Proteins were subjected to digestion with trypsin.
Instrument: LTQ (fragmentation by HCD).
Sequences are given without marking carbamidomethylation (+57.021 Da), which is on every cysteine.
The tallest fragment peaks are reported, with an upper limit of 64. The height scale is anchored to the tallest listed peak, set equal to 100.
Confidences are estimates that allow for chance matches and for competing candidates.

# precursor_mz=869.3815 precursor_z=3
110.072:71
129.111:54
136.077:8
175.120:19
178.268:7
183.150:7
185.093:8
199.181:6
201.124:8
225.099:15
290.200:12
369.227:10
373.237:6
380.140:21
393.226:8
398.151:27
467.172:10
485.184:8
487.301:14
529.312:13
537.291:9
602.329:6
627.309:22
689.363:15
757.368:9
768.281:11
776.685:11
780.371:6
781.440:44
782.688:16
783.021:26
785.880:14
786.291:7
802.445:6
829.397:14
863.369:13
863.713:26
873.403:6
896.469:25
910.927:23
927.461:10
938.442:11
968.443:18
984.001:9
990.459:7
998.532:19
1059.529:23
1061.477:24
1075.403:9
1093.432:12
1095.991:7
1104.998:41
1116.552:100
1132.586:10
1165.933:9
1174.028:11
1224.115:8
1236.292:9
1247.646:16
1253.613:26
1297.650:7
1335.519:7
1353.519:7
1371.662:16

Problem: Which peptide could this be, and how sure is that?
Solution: {"Q(+0.98)MHSWDYSGPYHGYDGFAIFAR": "very high"}

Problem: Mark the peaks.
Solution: 110.072 [imm H], 136.077 [imm Y], 175.120 [y(1)], 225.099 [internal-HS], 380.140 [b(3)-H2O], 393.226 [y(3)], 398.151 [b(3)], 467.172 [b(4)-H2O], 485.184 [b(4)], 627.309 [y(11)²⁺], 757.368 [y(13)²⁺], 768.281 [b(6)-H2O], 781.440 [y(7)], 782.688 [y(20)³⁺], 783.021 [y(20)³⁺ iso1], 785.880 [y(14)²⁺], 786.291 [b(6)], 829.397 [y(15)²⁺], 863.713 [p-NH3³⁺], 896.469 [y(8)], 910.927 [y(16)²⁺], 968.443 [y(17)²⁺], 1059.529 [y(9)], 1061.477 [y(18)²⁺], 1075.403 [b(9)-H2O], 1095.991 [y(19)-H2O²⁺], 1104.998 [y(19)²⁺], 1116.552 [y(10)], 1253.613 [y(11)], 1335.519 [b(11)-H2O], 1353.519 [b(11)]